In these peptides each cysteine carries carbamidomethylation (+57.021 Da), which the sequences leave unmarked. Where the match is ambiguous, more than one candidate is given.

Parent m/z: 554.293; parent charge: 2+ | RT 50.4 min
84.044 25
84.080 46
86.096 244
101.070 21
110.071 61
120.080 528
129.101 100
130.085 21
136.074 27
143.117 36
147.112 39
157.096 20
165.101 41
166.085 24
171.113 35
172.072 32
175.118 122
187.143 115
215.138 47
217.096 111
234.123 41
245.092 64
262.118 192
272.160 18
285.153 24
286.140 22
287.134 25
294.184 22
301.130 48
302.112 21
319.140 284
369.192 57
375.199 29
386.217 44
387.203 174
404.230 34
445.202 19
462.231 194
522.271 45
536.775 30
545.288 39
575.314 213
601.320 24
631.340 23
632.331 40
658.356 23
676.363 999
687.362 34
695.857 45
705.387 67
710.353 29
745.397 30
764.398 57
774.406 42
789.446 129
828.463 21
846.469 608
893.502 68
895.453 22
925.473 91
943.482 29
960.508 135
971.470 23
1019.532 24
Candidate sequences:
- FNGITLSAER - 99%
Chemical formula: C48H78N14O16
Calculated monoisotopic mass: 1106.5720 Da
Matched intensity: 74%
Backbone bonds with an ion: 8 of 9
Protein: Ribosomal protein RPL28 (RPL28, S8F371)
Organism: Toxoplasma gondii
Order not shown by the fragments: A8-E9
Labelled peaks:
84.044 25 imm E-H2O
84.080 46 ?
86.096 244 imm L/I
101.070 21 ?
110.071 61 ?
120.080 528 imm F
129.101 100 ?
130.085 21 ?
136.074 27 ?
143.117 36 internal-GI-CO
147.112 39 ?
157.096 20 ?
165.101 41 ?
166.085 24 ?
171.113 35 internal-GI
172.072 32 internal-NG
175.118 122 y1
187.143 115 internal-IT-CO
215.138 47 internal-IT
217.096 111 ?
234.123 41 a2
245.092 64 b2-NH3
262.118 192 b2
272.160 18 internal-GIT
285.153 24 internal-NGI
286.140 22 ?
287.134 25 y2-NH3
294.184 22 ?
301.130 48 b3-H2O
302.112 21 b3-NH3
319.140 284 b3
369.192 57 ?
375.199 29 y3
386.217 44 y7-H2O^2
387.203 174 ?
404.230 34 ?
445.202 19 y4-NH3
462.231 194 y4
522.271 45 ?
536.775 30 ?
545.288 39 p-H2O^2
575.314 213 y5
601.320 24 ?
631.340 23 ?
632.331 40 ?
658.356 23 y6-H2O
676.363 999 y6
687.362 34 ?
695.857 45 ?
705.387 67 ?
710.353 29 ?
745.397 30 ?
764.398 57 ?
774.406 42 ?
789.446 129 y7
828.463 21 y8-H2O
846.469 608 y8
893.502 68 ?
895.453 22 ?
925.473 91 ?
943.482 29 y9-NH3
960.508 135 y9
971.470 23 ?
1019.532 24 ?

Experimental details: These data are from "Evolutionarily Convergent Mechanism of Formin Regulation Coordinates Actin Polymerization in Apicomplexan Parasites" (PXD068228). In terms of species, the sample is from Toxoplasma gondii ME49. The digesting enzyme was trypsin. Spectra from Orbitrap Eclipse.